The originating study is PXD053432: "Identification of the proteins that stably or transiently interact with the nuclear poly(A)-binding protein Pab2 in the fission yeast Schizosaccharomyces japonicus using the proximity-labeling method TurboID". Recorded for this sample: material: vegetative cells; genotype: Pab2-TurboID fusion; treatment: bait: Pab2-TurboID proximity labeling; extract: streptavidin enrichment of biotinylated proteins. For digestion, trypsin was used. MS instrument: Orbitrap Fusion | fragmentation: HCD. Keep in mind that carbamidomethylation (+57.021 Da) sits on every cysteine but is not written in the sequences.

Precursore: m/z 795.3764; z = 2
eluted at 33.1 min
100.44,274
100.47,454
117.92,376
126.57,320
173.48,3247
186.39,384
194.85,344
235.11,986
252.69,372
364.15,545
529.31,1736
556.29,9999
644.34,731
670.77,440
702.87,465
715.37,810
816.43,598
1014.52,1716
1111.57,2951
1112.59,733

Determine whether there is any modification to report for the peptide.
Yes, the peptide carries deamidation on N10.

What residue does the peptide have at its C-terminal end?
Arginine, i.e. R.

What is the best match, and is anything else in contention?
DFTDPPTTAN[Deamidated]GPISR (firm, 99%)

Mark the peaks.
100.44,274 n/a
100.47,454 n/a
117.92,376 n/a
126.57,320 n/a
173.48,3247 n/a
186.39,384 n/a
194.85,344 n/a
235.11,986 a2
252.69,372 n/a
364.15,545 b3
529.31,1736 y5
556.29,9999 y11^2
644.34,731 y6
670.77,440 n/a
702.87,465 n/a
715.37,810 y7
816.43,598 y8
1014.52,1716 y10
1111.57,2951 y11
1112.59,733 n/a

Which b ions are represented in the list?
b3.

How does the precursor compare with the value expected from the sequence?
The theoretical m/z is 795.3757, which gives an error of +0.8 ppm.

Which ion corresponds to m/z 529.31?
m/z 529.31 is y5: the last 5 residues (GPISR), charge 1+.

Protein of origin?
Glutamate--cysteine ligase (gcs1, B6JX60), residues 198 to 212.